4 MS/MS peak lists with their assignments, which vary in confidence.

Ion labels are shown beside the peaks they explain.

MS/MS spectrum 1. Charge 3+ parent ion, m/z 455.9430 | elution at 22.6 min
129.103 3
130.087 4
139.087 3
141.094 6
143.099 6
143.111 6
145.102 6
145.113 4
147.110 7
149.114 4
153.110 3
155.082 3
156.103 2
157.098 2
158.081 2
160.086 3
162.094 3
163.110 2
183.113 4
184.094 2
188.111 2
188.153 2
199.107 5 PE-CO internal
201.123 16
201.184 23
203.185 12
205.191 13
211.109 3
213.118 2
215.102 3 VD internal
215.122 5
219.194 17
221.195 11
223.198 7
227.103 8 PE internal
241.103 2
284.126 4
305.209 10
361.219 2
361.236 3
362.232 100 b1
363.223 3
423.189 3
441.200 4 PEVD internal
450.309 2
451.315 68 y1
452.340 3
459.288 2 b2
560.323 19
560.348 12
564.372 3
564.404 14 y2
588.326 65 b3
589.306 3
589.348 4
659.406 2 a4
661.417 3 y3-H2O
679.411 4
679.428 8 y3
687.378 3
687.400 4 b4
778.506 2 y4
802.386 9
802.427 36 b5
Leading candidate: [iTRAQ8plex]-GPEVDIK[iTRAQ8plex] (confidence 50%) / [iTRAQ8plex]-GPEVDLK[iTRAQ8plex] (confidence 50%)
Measured neutral mass: 1364.807 Da

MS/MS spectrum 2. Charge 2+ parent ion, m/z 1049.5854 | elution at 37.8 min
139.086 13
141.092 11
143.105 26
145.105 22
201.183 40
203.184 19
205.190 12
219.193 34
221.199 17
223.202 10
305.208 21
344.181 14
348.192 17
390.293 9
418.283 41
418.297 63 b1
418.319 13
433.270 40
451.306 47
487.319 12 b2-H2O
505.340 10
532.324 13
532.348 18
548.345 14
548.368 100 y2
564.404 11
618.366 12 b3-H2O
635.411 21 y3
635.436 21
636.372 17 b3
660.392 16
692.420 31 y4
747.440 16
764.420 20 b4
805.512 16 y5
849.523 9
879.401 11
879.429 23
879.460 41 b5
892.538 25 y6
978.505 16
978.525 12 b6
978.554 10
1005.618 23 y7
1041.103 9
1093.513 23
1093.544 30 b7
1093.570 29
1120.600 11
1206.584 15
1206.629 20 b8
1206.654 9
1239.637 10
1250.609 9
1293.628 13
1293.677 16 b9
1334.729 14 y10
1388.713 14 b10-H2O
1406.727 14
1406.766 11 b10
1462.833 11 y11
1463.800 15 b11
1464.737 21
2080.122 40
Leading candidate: [iTRAQ8plex]-ISMQDVDLSLGSPK[iTRAQ8plex] (confidence 99%)
Modified residues: an iTRAQ 8-plex tag on the N-terminus and an iTRAQ 8-plex tag on K14
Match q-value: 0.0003
Species: Felis catus
Measured neutral mass: 2097.156 Da
Order taken from the database: S2-M3, P13-K14

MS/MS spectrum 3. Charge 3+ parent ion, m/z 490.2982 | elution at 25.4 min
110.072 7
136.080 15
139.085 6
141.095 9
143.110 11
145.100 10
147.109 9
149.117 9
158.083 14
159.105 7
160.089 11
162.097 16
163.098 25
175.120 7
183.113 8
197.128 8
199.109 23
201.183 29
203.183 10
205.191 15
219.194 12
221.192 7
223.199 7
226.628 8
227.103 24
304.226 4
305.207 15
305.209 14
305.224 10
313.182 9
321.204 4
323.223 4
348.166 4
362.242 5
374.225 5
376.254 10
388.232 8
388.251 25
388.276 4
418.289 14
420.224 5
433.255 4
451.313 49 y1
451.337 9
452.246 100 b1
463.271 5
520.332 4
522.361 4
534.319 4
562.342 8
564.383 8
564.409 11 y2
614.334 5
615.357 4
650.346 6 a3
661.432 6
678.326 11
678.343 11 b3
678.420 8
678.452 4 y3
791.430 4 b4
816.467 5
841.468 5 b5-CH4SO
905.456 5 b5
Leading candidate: [iTRAQ8plex]-M[Oxidation]PEINIK[iTRAQ8plex] (confidence 90%)
Modified residues: an iTRAQ 8-plex tag on the N-terminus, oxidation on M1 and an iTRAQ 8-plex tag on K7
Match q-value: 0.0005
Species: Felis catus
Measured neutral mass: 1467.873 Da
Order taken from the database: P2-E3

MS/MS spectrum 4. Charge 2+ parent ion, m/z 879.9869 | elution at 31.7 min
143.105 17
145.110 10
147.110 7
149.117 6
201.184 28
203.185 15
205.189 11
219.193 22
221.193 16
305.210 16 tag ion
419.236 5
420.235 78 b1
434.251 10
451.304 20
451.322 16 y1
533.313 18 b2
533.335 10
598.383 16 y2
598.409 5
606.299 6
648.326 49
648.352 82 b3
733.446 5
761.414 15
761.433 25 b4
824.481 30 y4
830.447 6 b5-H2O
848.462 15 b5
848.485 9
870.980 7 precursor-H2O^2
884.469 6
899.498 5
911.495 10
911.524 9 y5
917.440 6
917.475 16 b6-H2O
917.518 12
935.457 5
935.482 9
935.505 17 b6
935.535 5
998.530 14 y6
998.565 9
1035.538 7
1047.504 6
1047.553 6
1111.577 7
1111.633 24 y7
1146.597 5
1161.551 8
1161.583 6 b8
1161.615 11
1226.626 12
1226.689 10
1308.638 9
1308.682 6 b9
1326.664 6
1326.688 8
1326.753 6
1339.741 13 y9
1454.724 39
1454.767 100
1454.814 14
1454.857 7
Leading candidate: [iTRAQ8plex]-DIDISSPEFK[iTRAQ8plex] (confidence 99%)
Modified residues: an iTRAQ 8-plex tag on the N-terminus and an iTRAQ 8-plex tag on K10
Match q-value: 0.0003
Species: Felis catus
Measured neutral mass: 1757.959 Da
Order taken from the database: P7-E8

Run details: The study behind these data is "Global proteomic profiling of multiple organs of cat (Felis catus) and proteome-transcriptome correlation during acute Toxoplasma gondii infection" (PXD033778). The biological source of the sample is Felis catus. Digested with trypsin. Measurements were performed with TripleTOF 5600 as the instrument.